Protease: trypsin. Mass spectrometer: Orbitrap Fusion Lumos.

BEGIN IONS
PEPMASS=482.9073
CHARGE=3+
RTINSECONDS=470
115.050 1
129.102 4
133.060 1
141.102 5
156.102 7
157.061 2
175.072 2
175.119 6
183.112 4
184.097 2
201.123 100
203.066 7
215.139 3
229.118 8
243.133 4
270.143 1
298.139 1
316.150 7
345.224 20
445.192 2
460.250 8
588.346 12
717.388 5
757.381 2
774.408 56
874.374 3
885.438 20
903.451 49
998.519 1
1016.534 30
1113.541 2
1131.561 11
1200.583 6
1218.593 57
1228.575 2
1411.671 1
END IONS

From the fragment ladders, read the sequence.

The neutral mass of the precursor (m/z 482.9073, 3+) is 1445.700 Da.

The y series goes from the C-terminus, and its starting value is water plus a proton (19.018):
y1 175.119: +156.101 = R
y3 345.224: +170.105 = a gap, perhaps A + V, or G + L/I
y4 460.250: +115.026 = D
y5 588.346: +128.096 = K
y6 717.388: +129.042 = E
y7 774.408: +57.020 = G
y8 903.451: +129.043 = E
y9 1016.534: +113.083 = L/I
y10 1131.561: +115.027 = D
y11 1218.593: +87.032 = S
From: last y ion; to: whole peptide (MH+); difference: 228.11 = a gap, perhaps D + L/I, or E + V

b series, reading in from the N-terminus, initial value a proton (1.007):
b2 229.118: +228.111 = a gap, perhaps D + L/I, or E + V, or M + P
b3 316.150: +87.032 = S

That gives [228.111]SDLEGEKD[170.105]R; these steps do not settle the rest. Mass does not tell L from I, so L stands for either.

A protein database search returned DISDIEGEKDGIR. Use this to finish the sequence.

Gap 228.111 -> DI (228.111)
Gap 170.105 -> GI (170.106)
Calculated mass 1445.700 Da; observed 1445.700 Da.

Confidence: almost certain
Peak assignments:
m/z 175.072: internal SD-CO
m/z 175.119: y1
m/z 201.123: a2
m/z 203.066: internal SD
m/z 215.139: internal IE-CO
m/z 229.118: b2
m/z 243.133: internal IE
m/z 298.139: b3-H2O
m/z 316.150: b3
m/z 345.224: y3
m/z 445.192: internal SDIE
m/z 460.250: y4
m/z 588.346: y5
m/z 717.388: y6
m/z 757.381: y7-NH3
m/z 774.408: y7
m/z 885.438: y8-H2O
m/z 903.451: y8
m/z 998.519: y9-H2O
m/z 1016.534: y9
m/z 1113.541: y10-H2O
m/z 1131.561: y10
m/z 1200.583: y11-H2O
m/z 1218.593: y11